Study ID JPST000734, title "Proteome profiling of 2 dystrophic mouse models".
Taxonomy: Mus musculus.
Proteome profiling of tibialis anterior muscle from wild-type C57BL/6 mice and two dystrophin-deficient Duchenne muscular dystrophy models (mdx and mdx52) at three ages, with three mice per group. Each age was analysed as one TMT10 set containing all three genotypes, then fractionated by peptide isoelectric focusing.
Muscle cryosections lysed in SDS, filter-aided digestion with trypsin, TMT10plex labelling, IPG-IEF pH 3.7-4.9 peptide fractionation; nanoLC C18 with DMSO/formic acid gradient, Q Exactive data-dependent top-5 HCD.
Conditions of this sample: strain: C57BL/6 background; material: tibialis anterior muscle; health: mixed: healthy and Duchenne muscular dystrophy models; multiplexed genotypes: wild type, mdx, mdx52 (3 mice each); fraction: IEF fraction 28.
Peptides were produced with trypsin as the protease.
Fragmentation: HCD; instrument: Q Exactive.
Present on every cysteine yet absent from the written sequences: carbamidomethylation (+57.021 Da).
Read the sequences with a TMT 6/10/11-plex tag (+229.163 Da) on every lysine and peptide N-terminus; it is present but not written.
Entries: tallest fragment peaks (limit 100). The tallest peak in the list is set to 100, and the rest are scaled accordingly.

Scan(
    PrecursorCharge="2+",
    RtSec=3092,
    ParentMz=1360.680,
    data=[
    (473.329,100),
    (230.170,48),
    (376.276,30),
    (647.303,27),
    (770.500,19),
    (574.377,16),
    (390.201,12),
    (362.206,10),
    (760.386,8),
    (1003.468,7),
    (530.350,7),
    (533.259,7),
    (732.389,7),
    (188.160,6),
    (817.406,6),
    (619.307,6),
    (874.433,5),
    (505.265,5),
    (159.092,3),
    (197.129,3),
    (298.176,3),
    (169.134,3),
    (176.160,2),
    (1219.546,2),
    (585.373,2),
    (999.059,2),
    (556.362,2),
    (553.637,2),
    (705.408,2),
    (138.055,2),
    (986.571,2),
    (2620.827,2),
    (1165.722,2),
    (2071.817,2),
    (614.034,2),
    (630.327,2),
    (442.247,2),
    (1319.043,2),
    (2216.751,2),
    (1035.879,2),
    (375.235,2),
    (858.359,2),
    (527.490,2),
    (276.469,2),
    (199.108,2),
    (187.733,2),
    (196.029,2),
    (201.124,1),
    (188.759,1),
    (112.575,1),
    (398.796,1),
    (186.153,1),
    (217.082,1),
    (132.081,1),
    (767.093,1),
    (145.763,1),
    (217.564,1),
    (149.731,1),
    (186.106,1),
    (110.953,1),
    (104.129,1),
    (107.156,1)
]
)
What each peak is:
376.276  y1 +K
473.329  y2 +P
574.377  y3 +T
770.500  y5 +PV
986.571  y7 +SE
390.201  b1 +C
533.259  b2 +E(me)
647.303  b3 +N
760.386  b4 +L
817.406  b5 +G
874.433  b6 +G
1003.468  b7 +E
1219.546  b9 +SE
556.362  y3-18
362.206  a1
505.265  a2
619.307  a3
732.389  a4
169.134  int. PV-28
197.129  int. PV
199.108  int. TP
201.124  int. IS
217.082  int. ES
298.176  int. PVT
159.092  W immonium
230.170  intact tag
ID: CE(me)NLGGESEWSEISEPVTPK
How sure: high
Other contenders: none found
Modified residues: methylation on E2 | Chemical formula: C112[13C]8H188N26[15N]2O41S | Intensity explained: 83% | Backbone bonds with an ion: 13 of 19 | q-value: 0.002 | Species: Mus musculus | Neutral mass: 2719.345 Da | Order taken from the database: S8-E9, W10-I13, S14-E15, P16-V17